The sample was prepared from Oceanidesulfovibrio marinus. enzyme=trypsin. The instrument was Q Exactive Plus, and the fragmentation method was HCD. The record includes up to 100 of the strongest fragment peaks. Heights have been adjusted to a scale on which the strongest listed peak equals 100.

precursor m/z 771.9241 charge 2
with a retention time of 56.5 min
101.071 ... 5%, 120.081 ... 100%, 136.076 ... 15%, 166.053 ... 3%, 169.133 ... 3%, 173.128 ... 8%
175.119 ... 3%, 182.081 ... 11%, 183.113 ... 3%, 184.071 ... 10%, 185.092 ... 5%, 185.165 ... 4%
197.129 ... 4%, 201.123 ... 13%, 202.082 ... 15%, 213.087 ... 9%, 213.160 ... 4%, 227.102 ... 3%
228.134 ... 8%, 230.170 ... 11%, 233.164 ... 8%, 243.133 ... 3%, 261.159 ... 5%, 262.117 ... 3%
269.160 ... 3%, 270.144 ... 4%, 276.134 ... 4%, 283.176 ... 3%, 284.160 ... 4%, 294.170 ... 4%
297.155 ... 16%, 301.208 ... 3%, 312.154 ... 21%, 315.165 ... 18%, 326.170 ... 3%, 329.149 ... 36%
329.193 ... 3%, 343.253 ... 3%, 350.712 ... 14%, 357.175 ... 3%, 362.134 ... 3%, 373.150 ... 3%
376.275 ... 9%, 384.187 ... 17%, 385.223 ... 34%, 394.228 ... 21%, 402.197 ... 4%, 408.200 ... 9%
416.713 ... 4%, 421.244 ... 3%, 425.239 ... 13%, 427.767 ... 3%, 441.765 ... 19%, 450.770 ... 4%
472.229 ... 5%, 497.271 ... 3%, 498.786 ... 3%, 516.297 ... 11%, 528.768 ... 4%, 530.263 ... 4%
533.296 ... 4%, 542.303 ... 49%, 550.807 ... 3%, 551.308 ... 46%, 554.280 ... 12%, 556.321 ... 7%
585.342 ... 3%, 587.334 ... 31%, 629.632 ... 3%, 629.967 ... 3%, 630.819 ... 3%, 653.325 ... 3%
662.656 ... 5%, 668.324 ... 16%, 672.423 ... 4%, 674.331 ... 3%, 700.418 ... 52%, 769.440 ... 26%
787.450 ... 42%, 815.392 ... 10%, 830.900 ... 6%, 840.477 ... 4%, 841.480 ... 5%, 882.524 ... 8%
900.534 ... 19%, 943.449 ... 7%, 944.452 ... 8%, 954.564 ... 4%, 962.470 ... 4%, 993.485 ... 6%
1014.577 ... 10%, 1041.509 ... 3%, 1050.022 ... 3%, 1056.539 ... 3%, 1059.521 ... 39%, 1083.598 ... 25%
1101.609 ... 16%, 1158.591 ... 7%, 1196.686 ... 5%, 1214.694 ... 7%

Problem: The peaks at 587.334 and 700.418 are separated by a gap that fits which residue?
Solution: Peak-to-peak difference 113.084; matches leucine or isoleucine (L/I), residue mass 113.084.

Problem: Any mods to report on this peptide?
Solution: Yes - a TMT 6/10/11-plex tag on the N-terminus.

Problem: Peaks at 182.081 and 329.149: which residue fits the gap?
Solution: The difference is 147.068, which corresponds to phenylalanine (F), residue mass 147.068.

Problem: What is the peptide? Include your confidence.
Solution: [TMT6plex]-ASQALSLNSLFY
Match probability: 99%

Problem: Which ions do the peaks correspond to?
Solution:
- 101.071: Imm-Q
- 120.081: Imm-F
- 136.076: Imm-Y
- 182.081: y1
- 230.170: cleaved tag
- 297.155: internal-SLN-H2O
- 301.208: b1
- 315.165: internal-SLN
- 329.149: y2
- 402.197: internal-SLNS
- 516.297: b3
- 587.334: b4
- 672.423: a5
- 700.418: b5
- 769.440: b6-H2O
- 787.450: b6
- 882.524: b7-H2O
- 900.534: b7
- 1014.577: b8
- 1083.598: b9-H2O
- 1101.609: b9
- 1196.686: b10-H2O
- 1214.694: b10

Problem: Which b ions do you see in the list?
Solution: b1, b3, b4, b5, b6, b7, b8, b9 and b10.

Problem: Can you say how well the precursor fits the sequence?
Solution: The theoretical value, m/z 771.9219, yields a relative error of +2.8 ppm.